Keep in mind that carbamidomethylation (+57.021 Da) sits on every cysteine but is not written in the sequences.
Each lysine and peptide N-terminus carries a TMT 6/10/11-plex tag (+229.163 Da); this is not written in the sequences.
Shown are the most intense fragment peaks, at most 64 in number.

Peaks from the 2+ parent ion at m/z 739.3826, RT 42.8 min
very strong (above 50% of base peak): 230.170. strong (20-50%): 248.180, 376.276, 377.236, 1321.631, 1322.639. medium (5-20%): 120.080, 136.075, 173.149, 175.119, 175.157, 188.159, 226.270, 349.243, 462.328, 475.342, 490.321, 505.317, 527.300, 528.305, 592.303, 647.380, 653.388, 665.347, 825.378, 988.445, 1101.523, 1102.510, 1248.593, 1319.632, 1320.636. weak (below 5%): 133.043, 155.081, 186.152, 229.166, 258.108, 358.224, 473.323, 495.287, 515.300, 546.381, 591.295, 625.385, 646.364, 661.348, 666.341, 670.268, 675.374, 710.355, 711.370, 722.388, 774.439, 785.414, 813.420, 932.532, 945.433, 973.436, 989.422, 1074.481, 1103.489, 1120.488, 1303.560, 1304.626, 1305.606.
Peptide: FLYCCEK (almost certain, 99%)
Modified residues: only the fixed ones | Calculated monoisotopic mass: 1476.7511 Da | Matched intensity: 53% | Cleavages seen: 6 of 6 | Protein: Nesprin-2 (SYNE2, Q8WXH0) | Residues: 5598-5604 | Taxon: Homo sapiens | Order not shown by the fragments: none
Peak assignments:
- imm(F), 120.08
- imm(C(cam)), 133.04
- imm(Y), 136.08
- whole tag, 230.17
- a1, 349.24
- y1, 376.28
- b1, 377.24
- a2, 462.33
- b2, 490.32
- y2, 505.32
- a3, 625.39
- b3, 653.39
- y3, 665.35
- b4, 813.42
- y4, 825.38
- b5, 973.44
- y5, 988.45
- y6, 1101.52
- b6, 1102.51

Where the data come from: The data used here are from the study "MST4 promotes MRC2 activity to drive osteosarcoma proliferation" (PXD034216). The origin of the sample is Homo sapiens. Conditions of this sample: strain: SaOS-2; material: osteosarcoma cells; tmt mix: MST4 overexpression and empty vector control, three replicates each. Protein digestion was performed with trypsin. Note that the data were acquired on Orbitrap Fusion with HCD fragmentation.